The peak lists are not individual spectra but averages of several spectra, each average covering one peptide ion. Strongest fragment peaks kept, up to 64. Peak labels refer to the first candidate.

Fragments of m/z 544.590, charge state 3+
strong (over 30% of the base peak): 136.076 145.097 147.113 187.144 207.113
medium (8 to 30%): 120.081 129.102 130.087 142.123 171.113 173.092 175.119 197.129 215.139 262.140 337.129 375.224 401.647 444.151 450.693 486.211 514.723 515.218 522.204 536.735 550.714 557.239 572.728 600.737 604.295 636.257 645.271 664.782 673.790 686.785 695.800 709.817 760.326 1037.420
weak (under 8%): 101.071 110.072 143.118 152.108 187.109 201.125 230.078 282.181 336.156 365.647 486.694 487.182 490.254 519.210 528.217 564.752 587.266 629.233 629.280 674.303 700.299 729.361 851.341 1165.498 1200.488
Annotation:
m/z 129.102: y1-H2O
m/z 130.087: y1-NH3
m/z 136.076: immonium Y
m/z 147.113: y1
m/z 187.144: a2
m/z 197.129: b2-H2O
m/z 215.139: b2
m/z 262.140: y2
m/z 336.156: internal TAY
m/z 375.224: y3
m/z 490.254: y4
m/z 587.266: y5-NH3
m/z 604.295: y5
Ranked matches:
1. ITAYADELLNDLDK + a potassium ion in place of a proton (+37.956 Da) (site open) [very strong, 99%]

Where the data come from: Sample species: Escherichia coli. The technique used to fragment the peptides was HCD.